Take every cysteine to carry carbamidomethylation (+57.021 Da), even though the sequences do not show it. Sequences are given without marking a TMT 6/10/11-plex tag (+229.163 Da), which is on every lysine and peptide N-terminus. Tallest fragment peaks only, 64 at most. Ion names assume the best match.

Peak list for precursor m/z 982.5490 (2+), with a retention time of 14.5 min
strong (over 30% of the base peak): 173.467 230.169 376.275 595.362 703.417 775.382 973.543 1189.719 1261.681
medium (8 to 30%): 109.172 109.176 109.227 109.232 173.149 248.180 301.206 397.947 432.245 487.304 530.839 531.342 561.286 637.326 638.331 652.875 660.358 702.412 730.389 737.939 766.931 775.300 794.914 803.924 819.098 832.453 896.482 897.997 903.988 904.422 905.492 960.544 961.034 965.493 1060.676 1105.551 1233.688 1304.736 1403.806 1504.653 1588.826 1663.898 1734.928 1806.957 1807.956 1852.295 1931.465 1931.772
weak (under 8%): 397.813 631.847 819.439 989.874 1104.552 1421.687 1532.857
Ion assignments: 376.275 is y1 +K; 703.417 is y4 +PTE; 1060.676 is y5 +K; 530.839 is y5++; 1189.719 is y6 +E; 595.362 is y6++; 1304.736 is y7 +D; 652.875 is y7++; 1403.806 is y8 +V; 702.412 is y8++; 1532.857 is y9 +E; 766.931 is y9++; 1663.898 is y10 +M; 832.453 is y10++; 301.206 is b1 +A; 432.245 is b2 +M; 561.286 is b3 +E; 660.358 is b4 +V; 775.382 is b5 +D; 904.422 is b6 +E; 1261.681 is b7 +K; 730.389 is b9++ +PT; 1588.826 is b10 +E; 794.914 is b10++; 487.304 is y2-H2O; 1233.688 is a7; 973.543 is precursor-H2O++; 230.169 is intact tag; 531.342 is y5++ iso1
Matches:
1. AMEVDEKPTEK	0.99
Modified residues: only the fixed ones; Theoretical neutral mass: 1963.0905 Da; Explained intensity: 61%; Bonds covered: 9 of 10; Protein: 26S proteasome regulatory subunit 6A (CTHT_0034780, G0S6F9); Location: 191-201; Neutral mass: 1963.083 Da

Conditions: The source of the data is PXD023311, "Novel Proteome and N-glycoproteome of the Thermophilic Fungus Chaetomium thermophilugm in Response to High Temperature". Source species: Thermochaetoides thermophila. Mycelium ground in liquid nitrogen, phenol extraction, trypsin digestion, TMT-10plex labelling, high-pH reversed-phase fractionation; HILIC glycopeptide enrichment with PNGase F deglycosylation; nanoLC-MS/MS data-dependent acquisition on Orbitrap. The sample: strain: CGMCC 3.17990; material: mycelium; medium: CCM medium; time: 3 days growth; temperature: 30, 50 and 55 °C mixed in one TMT set; fraction: 7. Digestion protease: trypsin. How were the spectra acquired? On Q Exactive Plus, using HCD.